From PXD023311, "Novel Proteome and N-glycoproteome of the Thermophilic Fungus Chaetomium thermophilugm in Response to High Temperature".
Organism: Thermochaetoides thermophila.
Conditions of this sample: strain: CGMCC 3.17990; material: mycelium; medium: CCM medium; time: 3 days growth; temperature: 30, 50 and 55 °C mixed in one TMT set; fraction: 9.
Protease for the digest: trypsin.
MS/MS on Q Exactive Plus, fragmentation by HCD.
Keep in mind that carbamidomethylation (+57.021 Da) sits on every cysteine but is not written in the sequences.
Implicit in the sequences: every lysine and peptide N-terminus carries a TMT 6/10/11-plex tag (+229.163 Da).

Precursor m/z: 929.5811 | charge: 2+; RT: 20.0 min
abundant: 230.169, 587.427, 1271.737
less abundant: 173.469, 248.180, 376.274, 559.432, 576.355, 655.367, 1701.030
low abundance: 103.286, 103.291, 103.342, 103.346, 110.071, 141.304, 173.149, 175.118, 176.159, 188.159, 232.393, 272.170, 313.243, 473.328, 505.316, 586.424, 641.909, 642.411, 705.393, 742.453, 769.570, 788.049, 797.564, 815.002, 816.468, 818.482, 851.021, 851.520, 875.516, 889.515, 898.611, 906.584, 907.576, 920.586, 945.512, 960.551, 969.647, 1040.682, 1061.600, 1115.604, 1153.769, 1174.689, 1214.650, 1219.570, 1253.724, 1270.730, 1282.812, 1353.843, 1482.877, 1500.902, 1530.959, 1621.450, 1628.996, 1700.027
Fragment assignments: 1271.737 y10 | 587.427 b1 | 230.169 cleaved tag | 376.274 y1 | 576.355 y3 | 559.432 a1 | 1061.600 y8 | 1282.812 b8 | 705.393 y4 | 889.515 y6 | 505.316 y2 | 1482.877 b10 | 1040.682 b6 | 969.647 b5 | 960.551 y7 | 818.482 y5 | 920.586 prec-H2O 2+ | 797.564 b3 | 1153.769 b7 | 1353.843 b9 | 898.611 b4 | 1253.724 y10-H2O | 769.570 a3 | 641.909 b8 2+ | 1174.689 y9
Peptide matches: {"KPITAALEAEK": "99%"}
Modified residues: only the fixed ones
Monoisotopic mass: 1857.1544 Da
Mass error: -3.6 ppm
Share of listed intensity explained: 65%
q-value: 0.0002
Protein match: Vacuolar protein sorting-associated protein 1 (CTHT_0061810, G0SFF0)
Protein's organism: Chaetomium thermophilum
Precursor neutral mass: 1857.148 Da